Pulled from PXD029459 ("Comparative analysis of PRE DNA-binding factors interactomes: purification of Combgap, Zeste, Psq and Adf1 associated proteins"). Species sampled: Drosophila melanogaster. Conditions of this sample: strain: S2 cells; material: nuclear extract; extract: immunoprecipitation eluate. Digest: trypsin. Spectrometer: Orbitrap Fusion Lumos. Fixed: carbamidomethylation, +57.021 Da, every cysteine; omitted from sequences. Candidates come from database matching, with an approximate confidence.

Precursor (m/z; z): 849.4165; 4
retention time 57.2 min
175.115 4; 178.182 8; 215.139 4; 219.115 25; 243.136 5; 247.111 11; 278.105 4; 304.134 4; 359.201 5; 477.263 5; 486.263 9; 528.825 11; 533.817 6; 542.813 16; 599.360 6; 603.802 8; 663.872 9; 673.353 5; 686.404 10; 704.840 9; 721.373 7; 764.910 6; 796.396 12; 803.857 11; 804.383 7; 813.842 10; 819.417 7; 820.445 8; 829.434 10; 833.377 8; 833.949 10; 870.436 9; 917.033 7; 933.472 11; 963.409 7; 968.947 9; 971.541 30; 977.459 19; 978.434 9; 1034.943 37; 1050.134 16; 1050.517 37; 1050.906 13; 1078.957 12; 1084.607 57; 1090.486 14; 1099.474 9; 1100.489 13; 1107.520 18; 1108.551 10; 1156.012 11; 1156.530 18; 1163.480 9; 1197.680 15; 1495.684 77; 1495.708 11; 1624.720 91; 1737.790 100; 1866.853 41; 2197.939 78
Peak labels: {"796.396": "y7", "933.472": "y8 +H", "1107.520": "y10 +SS", "603.802": "y11^2 +V", "704.840": "y13^2 +SD", "1495.684": "y14 +S", "1624.720": "y15 +E", "1737.790": "y16 +L", "1866.853": "y17 +E", "977.459": "y18^2 +S", "1034.943": "y19^2 +D", "2197.939": "y20 +E", "1099.474": "y20^2", "1156.012": "y21^2 +I", "247.111": "b2 +M[Oxidation]V", "304.134": "b3 +G", "686.404": "b6 +LLR", "971.541": "b9 +PST", "486.263": "b9^2", "1084.607": "b10 +I", "542.813": "b10^2", "1197.680": "b11 +I", "599.360": "b11^2", "663.872": "b12^2 +E", "764.910": "b14^2 +DS", "829.434": "b15^2 +E", "1050.517": "b29^3", "1090.486": "y10-NH3", "803.857": "y15-H2O^2", "968.947": "y18-NH3^2", "477.263": "b9-H2O^2", "533.817": "b10-H2O^2", "219.115": "a2", "215.139": "internal-TI", "243.136": "internal-IE"}
Ranking:
1. M[Oxidation]VGLLRPSTIIEDSELESSDVSSHTSFQSAR [0.99]
Formula: C142H232N40O54S | Theoretical neutral mass: 3393.6358 Da | Precursor mass error: +0.3 ppm | Explained intensity: 78% | Bonds covered: 18 of 30 | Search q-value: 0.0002 | Residues the ladder does not order: M1-V2, L4-R6, P7-T9, S19-D20, T25-S29, A30-R31